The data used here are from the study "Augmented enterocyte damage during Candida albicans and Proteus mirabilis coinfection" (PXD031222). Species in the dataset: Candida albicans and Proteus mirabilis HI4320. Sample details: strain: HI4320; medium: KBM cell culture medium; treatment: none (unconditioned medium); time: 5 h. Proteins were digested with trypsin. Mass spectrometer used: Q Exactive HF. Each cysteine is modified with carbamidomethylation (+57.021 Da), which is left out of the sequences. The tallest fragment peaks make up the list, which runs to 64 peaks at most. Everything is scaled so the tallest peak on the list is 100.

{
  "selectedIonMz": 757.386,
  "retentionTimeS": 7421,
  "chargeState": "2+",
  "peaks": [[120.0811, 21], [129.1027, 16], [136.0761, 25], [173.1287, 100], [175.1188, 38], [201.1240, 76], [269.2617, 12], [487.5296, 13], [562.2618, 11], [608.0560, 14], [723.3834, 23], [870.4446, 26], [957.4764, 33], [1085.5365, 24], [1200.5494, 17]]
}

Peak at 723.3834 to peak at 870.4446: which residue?
Gap of 147.0612 observed, consistent with residue mass 147.0684 for phenylalanine (F).

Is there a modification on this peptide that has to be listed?
None.

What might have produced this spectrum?
SLLDQSFGYNLTR - 0.99

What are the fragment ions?
  175.1188 y1
  723.3834 y6
  870.4446 y7
  957.4764 y8
  1085.5365 y9
  201.1240 b2
  173.1287 a2
  120.0811 immonium F
  136.0761 immonium Y

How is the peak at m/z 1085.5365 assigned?
It is y9 at m/z 1085.5365: the last 9 residues (QSFGYNLTR), charge 1+.

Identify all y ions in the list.
y1, y6, y7, y8 and y9.

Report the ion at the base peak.
The ion observed at m/z 173.1287 is a2. It represents the first 2 residues (SL), charge 1+, minus CO.